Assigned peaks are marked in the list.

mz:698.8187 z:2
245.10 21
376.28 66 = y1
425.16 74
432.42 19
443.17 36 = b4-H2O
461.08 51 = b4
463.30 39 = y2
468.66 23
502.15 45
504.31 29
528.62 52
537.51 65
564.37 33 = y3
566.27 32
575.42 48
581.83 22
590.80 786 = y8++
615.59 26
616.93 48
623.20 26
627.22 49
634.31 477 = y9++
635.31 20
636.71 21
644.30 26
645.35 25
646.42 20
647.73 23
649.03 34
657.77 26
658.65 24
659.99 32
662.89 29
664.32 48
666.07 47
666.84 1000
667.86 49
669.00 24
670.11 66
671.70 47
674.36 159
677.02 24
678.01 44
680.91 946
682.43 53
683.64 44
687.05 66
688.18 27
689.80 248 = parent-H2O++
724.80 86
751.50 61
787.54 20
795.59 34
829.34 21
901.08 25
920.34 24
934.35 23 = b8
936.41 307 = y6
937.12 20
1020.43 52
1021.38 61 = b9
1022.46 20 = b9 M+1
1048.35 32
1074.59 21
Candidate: (+42.01)-SSPM(+15.99)PDC(+57.02)TSK(+229.16) [confident, 99%]
Chemical formula: C53[13C]4H94N13[15N]O22S2 | Calculated monoisotopic mass: 1395.6213 Da | Mass error: +1.1 ppm | Matched intensity: 36% | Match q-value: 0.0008 | Order taken from the database: P3-M4, P5-C7

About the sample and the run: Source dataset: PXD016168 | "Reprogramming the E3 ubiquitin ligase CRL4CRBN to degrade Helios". Taxonomy: Homo sapiens. The sample: run type: fraction series; strain: Jurkat; material: cells; health: T-cell acute lymphoblastic leukemia cell line; time: 4 hours; tmt channels: vehicle (DMSO) x3, ALV1 1 µM, ALV2 1 µM; fraction: 6. Proteolytic enzyme: trypsin. Peptides were fragmented with CID and the spectra were recorded on Orbitrap Fusion Lumos. Fragments were measured at unit resolution, so match them within 0.5 m/z.